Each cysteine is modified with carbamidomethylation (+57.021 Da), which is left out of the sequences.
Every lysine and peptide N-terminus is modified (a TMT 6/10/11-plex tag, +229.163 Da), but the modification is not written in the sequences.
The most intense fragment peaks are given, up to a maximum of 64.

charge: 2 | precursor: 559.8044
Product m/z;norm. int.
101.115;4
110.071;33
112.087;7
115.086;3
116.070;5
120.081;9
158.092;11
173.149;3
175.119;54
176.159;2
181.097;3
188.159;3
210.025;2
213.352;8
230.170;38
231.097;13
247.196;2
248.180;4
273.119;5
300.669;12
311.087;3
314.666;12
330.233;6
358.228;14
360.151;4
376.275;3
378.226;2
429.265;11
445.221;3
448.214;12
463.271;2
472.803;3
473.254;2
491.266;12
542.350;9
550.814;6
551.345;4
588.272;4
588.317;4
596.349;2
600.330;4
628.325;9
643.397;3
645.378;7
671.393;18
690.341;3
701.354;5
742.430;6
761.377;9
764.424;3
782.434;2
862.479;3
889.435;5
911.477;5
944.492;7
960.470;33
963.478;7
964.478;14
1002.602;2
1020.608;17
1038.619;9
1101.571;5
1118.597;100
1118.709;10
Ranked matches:
- QALEASN[+0.9840]R 99%
Mods: deamidation on N7
Formula: C43[13C]4H80N13[15N]O17
Calculated mass: 1117.5930 Da
Error: +1.1 ppm
Intensity explained: 51%
Bond coverage: 6 of 7
Protein match: Desmoplakin (DSP, P15924)
Precursor neutral mass: 1117.594 Da
Order not fixed by the main ion series: S6-N7
Peak identities: imm(R-NH3) = 112.087, y1-NH3 = 158.092, y1 = 175.119, intact tag = 230.170, y2-NH3 = 273.119, a1 = 330.233, b1 = 358.228, y3-NH3 = 360.151, b2 = 429.265, y4 = 448.214, b3 = 542.350, a4 = 643.397, b4 = 671.393, y6 = 690.341, b5 = 742.430, y7 = 761.377, b7 = 944.492, prec = 1118.597

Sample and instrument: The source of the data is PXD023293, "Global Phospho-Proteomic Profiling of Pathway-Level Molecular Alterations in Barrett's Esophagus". Taxonomy: Homo sapiens. Sample conditions: material: esophageal biopsy; multiplexed: Barrett's esophagus, paired adjacent normal and non-Barrett's control biopsies. The enzyme used for digestion was trypsin. Data were collected on Q Exactive HF-X. The software merged each recognised isotope cluster into one peak at charge 1.